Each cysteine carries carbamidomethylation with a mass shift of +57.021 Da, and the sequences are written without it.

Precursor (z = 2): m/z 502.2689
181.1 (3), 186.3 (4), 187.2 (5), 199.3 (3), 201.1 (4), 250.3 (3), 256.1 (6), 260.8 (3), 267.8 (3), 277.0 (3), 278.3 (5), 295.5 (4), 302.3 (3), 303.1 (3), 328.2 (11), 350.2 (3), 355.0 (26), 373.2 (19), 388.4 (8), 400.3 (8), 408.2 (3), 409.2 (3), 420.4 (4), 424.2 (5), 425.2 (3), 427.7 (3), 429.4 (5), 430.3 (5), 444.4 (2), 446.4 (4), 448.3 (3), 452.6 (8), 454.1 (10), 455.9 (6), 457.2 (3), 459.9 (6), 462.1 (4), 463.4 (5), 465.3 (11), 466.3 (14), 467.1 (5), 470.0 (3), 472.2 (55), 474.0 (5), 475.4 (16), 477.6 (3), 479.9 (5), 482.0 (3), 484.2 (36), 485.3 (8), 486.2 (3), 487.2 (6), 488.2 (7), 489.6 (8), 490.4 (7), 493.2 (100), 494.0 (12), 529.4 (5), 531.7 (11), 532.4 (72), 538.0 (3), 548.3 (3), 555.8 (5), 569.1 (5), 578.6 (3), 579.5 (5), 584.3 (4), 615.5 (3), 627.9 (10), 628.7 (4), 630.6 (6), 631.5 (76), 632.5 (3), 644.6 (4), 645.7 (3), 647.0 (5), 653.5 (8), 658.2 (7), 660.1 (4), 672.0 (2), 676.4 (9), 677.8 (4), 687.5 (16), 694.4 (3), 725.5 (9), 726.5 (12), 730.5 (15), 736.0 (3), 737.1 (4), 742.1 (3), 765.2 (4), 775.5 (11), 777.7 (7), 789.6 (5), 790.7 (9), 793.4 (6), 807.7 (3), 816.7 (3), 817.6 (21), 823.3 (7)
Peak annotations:
ion	m/z
y1 +R(+6)	181.1
y2 +F	328.2
y3 +F	475.4
y4 +G	532.4
y5 +V	631.5
y6 +V	730.5
y7 +S	817.6
b2 +DA	187.2
b4 +SV	373.2
b5 +V	472.2
b6 +G	529.4
b7 +F	676.4
parent-H2O 2+	493.2
y5 13C	632.5
Top hit: DASVVGFFR(+6)
P(correct): 99%
Molecular formula: C40[13C]6H68N12O13; Taxon: Mus musculus; Neutral mass: 1002.523 Da

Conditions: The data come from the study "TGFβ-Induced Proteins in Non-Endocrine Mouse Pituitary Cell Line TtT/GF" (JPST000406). organism=Mus musculus. The sample: strain: TtT/GF; material: cultured cells; silac mix: vehicle (light) and TGFβ (heavy); fraction: fraction 10. The protease here was trypsin. The mass spectrometer was LTQ Orbitrap. Expect fragment mass errors of up to 0.5 m/z.